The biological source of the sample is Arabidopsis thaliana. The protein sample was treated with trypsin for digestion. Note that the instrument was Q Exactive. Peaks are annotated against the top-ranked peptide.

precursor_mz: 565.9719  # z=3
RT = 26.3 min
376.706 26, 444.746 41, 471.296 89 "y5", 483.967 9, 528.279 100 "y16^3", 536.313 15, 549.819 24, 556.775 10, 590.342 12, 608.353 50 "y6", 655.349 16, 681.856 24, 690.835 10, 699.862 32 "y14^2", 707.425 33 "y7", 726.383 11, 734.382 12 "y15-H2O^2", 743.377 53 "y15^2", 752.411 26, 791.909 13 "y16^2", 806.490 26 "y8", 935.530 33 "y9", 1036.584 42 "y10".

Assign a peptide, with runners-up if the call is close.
{"LPSSSSTTEVVHPAVGK": "99%"}